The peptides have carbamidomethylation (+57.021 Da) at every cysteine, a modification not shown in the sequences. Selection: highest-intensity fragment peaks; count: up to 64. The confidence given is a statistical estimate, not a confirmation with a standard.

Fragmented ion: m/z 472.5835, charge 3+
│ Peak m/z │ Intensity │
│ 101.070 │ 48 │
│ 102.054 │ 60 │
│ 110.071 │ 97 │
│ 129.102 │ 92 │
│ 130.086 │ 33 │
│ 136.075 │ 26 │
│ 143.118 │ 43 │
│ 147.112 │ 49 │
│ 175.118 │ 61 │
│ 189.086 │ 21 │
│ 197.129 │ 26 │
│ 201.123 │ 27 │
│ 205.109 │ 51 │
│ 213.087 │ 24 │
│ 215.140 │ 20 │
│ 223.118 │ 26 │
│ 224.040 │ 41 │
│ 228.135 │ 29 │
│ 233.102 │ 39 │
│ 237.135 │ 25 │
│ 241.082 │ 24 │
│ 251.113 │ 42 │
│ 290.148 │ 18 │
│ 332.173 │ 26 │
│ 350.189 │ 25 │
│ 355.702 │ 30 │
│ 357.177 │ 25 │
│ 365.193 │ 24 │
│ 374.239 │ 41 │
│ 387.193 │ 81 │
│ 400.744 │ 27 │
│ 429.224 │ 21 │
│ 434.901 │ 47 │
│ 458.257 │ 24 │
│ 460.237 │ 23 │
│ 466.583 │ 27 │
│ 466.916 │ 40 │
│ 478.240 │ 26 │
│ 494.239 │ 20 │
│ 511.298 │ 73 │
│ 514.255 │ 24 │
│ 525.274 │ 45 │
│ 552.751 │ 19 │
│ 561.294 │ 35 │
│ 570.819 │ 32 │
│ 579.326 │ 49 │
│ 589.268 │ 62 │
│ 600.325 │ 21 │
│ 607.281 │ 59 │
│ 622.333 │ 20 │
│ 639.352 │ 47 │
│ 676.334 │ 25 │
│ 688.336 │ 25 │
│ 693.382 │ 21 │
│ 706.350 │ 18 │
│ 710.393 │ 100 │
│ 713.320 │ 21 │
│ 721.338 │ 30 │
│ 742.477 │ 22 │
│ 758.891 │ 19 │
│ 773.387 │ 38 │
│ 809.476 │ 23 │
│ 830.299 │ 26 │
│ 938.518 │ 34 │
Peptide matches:
1. (ac)-AHVQEVAQHNLK (prob. 0.99)
Formula: C61H98N20O19
Monoisotopic mass: 1414.7317 Da
Matched intensity: 55%
Bonds covered: 9 of 11
Protein's organism: Homo sapiens
Precursor neutral mass: 1414.729 Da
Order not shown by the fragments: V3-Q4, N10-L11
Peak identities: imm(Q) = 101.070, imm(E) = 102.054, imm(H) = 110.071, y1-H2O = 129.102, y1-NH3 = 130.086, y1 = 147.112, a2 = 223.118, internal VQ = 228.135, b2-H2O = 233.102, internal HV = 237.135, b2 = 251.113, b3-H2O = 332.173, y6++ = 355.702, internal VQE = 357.177, internal HVQ = 365.193, y3 = 374.239, y11+++ = 434.901, parent-H2O+++ = 466.583, parent-H2O+++ M+1 = 466.916, b4 = 478.240, y4 = 511.298, y9-NH3++ = 525.274, b5-H2O = 589.268, b5 = 607.281, y5-NH3 = 622.333, y5 = 639.352, b6-H2O = 688.336, b6 = 706.350, y6 = 710.393

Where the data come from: Derived from Homo sapiens. Digestion of the proteins employed trypsin. Fragmentation method: HCD.